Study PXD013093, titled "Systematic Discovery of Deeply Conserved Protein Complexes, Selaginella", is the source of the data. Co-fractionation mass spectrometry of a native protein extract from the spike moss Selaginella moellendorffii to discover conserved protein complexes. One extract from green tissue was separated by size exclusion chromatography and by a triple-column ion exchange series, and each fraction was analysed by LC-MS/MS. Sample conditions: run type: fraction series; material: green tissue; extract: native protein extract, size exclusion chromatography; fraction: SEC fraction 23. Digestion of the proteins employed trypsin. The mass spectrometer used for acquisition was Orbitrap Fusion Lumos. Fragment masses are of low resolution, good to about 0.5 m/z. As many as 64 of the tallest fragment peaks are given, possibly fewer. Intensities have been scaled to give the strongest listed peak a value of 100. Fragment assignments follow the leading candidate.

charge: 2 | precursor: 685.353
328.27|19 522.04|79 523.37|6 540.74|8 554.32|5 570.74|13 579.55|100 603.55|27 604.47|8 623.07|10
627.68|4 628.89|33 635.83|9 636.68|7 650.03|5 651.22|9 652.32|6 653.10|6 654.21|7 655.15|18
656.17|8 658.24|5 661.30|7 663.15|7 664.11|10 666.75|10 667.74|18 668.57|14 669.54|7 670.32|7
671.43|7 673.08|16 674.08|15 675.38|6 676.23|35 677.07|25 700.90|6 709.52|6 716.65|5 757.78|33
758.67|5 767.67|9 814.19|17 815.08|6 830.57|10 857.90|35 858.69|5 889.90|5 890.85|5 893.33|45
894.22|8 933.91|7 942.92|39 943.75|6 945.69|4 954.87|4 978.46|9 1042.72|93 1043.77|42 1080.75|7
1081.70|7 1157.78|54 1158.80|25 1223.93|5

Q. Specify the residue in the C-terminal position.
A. K, that is, lysine.

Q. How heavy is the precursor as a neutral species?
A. Mass (neutral) 1368.691 Da, computed as (m/z − 1.00728) × 2.

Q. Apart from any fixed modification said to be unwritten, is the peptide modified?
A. No, nothing to report.

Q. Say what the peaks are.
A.
603.55  y5+
716.65  y6+
830.57  y7+
945.69  y8+
1042.72  y9+
522.04  y9++
1157.78  y10+
579.55  y10++
328.27  b3+
767.67  b7+
1223.93  b11+
676.23  prec-H2O++
604.47  y5+ isotope
1043.77  y9+ isotope
1158.80  y10+ isotope

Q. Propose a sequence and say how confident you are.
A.
1) VLDPDNINENVK (prob. 99%)

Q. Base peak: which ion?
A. m/z 579.55, ion y10++, the last 10 residues (DPDNINENVK), charge 2+.